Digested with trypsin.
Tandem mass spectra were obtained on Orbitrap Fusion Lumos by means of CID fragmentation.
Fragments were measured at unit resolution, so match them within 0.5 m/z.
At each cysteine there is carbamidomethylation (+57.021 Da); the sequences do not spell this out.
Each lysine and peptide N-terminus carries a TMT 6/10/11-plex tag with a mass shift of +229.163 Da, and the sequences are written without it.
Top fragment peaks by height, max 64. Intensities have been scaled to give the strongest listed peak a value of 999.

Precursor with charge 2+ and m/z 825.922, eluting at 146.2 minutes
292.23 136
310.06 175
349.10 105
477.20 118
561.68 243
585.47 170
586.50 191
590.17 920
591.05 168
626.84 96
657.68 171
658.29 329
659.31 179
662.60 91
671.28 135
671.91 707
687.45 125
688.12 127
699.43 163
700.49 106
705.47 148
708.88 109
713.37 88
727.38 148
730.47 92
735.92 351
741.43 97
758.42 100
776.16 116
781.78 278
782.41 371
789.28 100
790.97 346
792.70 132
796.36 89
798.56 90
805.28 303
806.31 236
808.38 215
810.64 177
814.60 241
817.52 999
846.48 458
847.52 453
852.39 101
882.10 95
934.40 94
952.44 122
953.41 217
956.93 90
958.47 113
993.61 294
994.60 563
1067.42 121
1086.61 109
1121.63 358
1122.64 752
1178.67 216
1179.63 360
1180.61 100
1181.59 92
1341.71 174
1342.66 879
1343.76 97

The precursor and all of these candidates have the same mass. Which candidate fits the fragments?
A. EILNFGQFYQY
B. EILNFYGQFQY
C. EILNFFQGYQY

Answer: C, EILNFFQGYQY. Matching b and y ions: 9 for A, 8 for B and 12 for C.

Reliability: very high, 99%
Matched peaks: 292.23 (y2-H2O+) | 310.06 (y2+) | 585.47 (b3+) | 658.29 (y5+) | 659.31 (y5+ isotope) | 699.43 (b4+) | 805.28 (y6+) | 846.48 (b5+) | 952.44 (y7+) | 993.61 (b6+) | 1121.63 (b7+) | 1178.67 (b8+) | 1179.63 (y9+) | 1180.61 (y9+ isotope) | 1341.71 (b9+)